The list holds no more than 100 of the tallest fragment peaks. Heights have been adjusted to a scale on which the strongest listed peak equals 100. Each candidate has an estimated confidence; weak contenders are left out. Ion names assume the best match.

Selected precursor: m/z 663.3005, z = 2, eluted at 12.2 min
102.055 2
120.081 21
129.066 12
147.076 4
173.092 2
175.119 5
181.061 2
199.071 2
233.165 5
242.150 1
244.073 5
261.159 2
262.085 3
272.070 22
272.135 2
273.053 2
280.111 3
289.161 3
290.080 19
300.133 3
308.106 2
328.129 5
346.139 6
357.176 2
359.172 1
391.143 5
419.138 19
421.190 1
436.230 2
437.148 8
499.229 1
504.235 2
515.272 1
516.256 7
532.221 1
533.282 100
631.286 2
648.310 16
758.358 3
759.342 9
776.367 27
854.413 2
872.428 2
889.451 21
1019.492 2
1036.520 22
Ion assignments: y1 +R at 175.119; y2 +N at 289.161; y3 +F at 436.230; y4 +P at 533.282; y5 +D at 648.310; y6 +Q at 776.367; y7 +L at 889.451; y8 +F at 1036.520; b2 +EC[+57.0215] at 290.080; b3 +F at 437.148; y2-NH3 at 272.135; y4-H2O at 515.272; y4-NH3 at 516.256; y5-NH3 at 631.286; y6-H2O at 758.358; y6-NH3 at 759.342; y7-NH3 at 872.428; y8-NH3 at 1019.492; b2-H2O at 272.070; b3-H2O at 419.138; b4-H2O at 532.221; a1 at 102.055; a2 at 262.085; internal FL-CO at 233.165; internal LQ at 242.150; internal FL at 261.159; internal C[+57.0215]F-CO at 280.111; internal C[+57.0215]F at 308.106; internal LQD at 357.176; internal PFN at 359.172; internal C[+57.0215]FL at 421.190; imm. F at 120.081
Matches:
* EC[+57.0215]FLQDPFNR	0.99
Formula: C58H84N16O18S
Error: -0.4 ppm

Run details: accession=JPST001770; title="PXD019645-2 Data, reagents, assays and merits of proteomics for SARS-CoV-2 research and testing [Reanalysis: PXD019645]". Proteins were cut into peptides with trypsin. Acquired on Orbitrap Fusion Lumos.